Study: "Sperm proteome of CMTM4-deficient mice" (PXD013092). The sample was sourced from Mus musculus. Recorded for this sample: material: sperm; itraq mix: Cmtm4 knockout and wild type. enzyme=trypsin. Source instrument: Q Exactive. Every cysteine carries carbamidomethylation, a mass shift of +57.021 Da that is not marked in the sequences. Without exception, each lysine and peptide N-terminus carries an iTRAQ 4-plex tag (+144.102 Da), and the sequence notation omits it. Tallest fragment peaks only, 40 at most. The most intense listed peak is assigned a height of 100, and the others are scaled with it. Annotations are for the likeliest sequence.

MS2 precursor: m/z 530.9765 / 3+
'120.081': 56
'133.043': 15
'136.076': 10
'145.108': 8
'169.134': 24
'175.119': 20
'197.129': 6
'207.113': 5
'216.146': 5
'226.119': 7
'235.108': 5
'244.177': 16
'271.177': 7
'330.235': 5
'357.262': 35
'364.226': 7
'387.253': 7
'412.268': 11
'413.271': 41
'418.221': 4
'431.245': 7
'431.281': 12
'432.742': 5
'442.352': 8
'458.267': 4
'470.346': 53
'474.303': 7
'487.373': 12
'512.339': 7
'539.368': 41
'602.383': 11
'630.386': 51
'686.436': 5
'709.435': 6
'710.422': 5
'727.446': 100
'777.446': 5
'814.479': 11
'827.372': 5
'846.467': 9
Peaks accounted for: 175.119 is y1, 474.303 is y4, 727.446 is y7, 364.226 is y7++, 814.479 is y8, 244.177 is b1, 357.262 is b2, 470.346 is b3, 777.446 is b5, 271.177 is y2-NH3, 709.435 is y7-H2O, 710.422 is y7-NH3, 846.467 is b6-H2O, 442.352 is a3, 169.134 is int(PV-CO), 197.129 is int(PV), 207.113 is int(FS-CO), 235.108 is int(FS), 120.081 is imm. F, 133.043 is imm. C(cam), 145.108 is whole tag
Ranking:
* VILCFSPVGSVLR (confidence 0.99)
PTMs: only the fixed ones; Explained intensity: 62%; Cleavages seen: 7 of 12; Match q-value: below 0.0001; From protein: Dynein axonemal heavy chain 17 (Dnah17, Q69Z23); Protein positions: 2911-2923; Measured neutral mass: 1589.908 Da; Order not shown by the fragments: C4-F5, P7-G9, S10-L12